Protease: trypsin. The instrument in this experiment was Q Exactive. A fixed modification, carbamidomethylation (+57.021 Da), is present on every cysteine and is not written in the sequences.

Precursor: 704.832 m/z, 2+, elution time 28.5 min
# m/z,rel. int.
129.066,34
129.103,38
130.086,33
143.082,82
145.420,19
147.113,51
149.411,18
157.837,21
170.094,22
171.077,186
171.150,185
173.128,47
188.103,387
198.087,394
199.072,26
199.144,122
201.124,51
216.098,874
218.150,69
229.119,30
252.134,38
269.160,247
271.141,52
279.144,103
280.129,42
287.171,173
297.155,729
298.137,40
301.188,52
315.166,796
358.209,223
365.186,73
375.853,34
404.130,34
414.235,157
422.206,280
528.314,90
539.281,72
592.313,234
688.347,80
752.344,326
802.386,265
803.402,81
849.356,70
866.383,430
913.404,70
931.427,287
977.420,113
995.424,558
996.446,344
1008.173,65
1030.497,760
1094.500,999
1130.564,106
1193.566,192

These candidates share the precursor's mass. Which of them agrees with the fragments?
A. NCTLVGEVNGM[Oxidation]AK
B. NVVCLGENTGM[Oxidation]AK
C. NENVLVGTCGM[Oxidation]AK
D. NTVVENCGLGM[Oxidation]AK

Choose D, NTVVENCGLGM[Oxidation]AK.

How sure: 99%
Fragment annotation: 1094.500 y10; 216.098 b2; 315.166 b3; 1030.497 y10-CH4SO; 297.155 b3-H2O; 995.424 y9; 866.383 y8; 198.087 b2-H2O; 188.103 a2; 752.344 y7; 931.427 y9-CH4SO; 422.206 y4; 802.386 y8-CH4SO; 592.313 y6; 358.209 y4-CH4SO; 1193.566 y11; 171.150 int VV-CO; 287.171 a3; 414.235 b4; 199.144 int VV; 977.420 y9-H2O; 528.314 y6-CH4SO; 688.347 y7-CH4SO; 365.186 y3; 849.356 y8-NH3; 218.150 y2; 301.188 y3-CH4SO; 147.113 y1; 201.124 y2-NH3; 298.137 b3-NH3; 129.103 y1-H2O; 130.086 y1-NH3; 229.119 int VE; 199.072 b2-NH3